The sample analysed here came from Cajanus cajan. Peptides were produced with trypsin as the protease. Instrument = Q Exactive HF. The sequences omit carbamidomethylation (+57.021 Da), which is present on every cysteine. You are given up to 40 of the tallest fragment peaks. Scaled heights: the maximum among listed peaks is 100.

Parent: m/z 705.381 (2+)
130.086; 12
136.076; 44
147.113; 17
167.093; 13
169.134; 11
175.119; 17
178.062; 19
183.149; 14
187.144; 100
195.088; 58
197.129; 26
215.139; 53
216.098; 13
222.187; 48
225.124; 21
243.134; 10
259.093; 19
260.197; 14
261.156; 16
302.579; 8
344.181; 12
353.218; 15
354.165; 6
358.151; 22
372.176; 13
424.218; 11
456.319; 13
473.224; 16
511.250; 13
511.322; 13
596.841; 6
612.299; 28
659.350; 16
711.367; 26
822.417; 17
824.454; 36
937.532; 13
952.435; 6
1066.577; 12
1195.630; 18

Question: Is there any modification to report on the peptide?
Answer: Nope.

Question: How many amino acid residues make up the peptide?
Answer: 12 residues in total.

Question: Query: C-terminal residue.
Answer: Lysine, K.

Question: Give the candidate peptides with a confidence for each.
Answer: TLEEIIVTSYNK
Confidence: very high, 99%

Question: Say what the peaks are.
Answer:
130.086	y1-NH3
136.076	immonium Y
147.113	y1
187.144	a2
197.129	b2-H2O
215.139	b2
225.124	LE-H2O internal
243.134	LE internal
259.093	EE internal
261.156	y2
344.181	b3
354.165	LEE-H2O internal
372.176	LEE internal
424.218	y3
473.224	b4
511.250	y4
612.299	y5
711.367	y6
824.454	y7
937.532	y8
1066.577	y9
1195.630	y10

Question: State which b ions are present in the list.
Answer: b2, b3 and b4.

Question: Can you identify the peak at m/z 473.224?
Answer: m/z 473.224 is labelled b4, which refers to the first 4 residues (TLEE), charge 1+.

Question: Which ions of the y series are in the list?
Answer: y1, y2, y3, y4, y5, y6, y7, y8, y9 and y10.